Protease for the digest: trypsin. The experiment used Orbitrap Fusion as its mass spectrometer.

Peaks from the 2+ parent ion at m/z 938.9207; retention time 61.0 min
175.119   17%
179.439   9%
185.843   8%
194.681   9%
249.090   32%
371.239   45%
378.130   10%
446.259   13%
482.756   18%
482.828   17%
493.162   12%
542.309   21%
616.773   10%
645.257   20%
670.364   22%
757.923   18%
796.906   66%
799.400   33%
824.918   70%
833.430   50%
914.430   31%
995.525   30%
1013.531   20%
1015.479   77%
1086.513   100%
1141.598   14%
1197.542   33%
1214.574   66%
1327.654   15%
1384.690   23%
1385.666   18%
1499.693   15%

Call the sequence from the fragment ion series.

The precursor at m/z 938.9207 with charge 2+ has a neutral mass of 1875.827 Da.

Reading from the C-terminal end, the y series starts at water plus a proton (19.018):
y1 175.119: +156.101 = R
y3 371.239: +196.120 = a gap that fits P + V (order open)
y5 542.309: +171.070 = a gap that fits G + N (order open)
y6 670.364: +128.055 = Q
y7 799.400: +129.036 = E
y8 914.430: +115.030 = D
y9 1015.479: +101.049 = T
y10 1086.513: +71.034 = A
y11 1214.574: +128.061 = Q
y12 1327.654: +113.080 = L/I
y13 1384.690: +57.036 = G
From the end of the y ladder to the whole peptide (MH+): 492.14 = residues not identified by this step

Start at 1.007 (a proton) and follow the b series from the N-terminus:
b2 249.090: +248.083 = a gap that fits M(+15.99) + T (order open)
b3 378.130: +129.040 = E
b4 493.162: +115.032 = D

So far the sequence reads {248.083}EDGLQATDEQ{171.070}{196.120}R, with masses in place of the unread parts. Any L could be I.

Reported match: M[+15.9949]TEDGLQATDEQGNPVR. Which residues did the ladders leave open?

M[+15.9949]T weighs 248.083, for the gap of 248.083.
GN weighs 171.064, for the gap of 171.070.
PV weighs 196.121, for the gap of 196.120.
Whole peptide: calculated 1875.827 Da, measured 1875.827.

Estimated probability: 99%
Matched peaks: 175.119 y1+ | 249.090 b2+ | 371.239 y3+ | 378.130 b3+ | 493.162 b4+ | 542.309 y5+ | 645.257 b6-H2O+ | 670.364 y6+ | 799.400 y7+ | 914.430 y8+ | 1015.479 y9+ | 1086.513 y10+ | 1197.542 y11-NH3+ | 1214.574 y11+ | 1327.654 y12+ | 1384.690 y13+ | 1499.693 y14+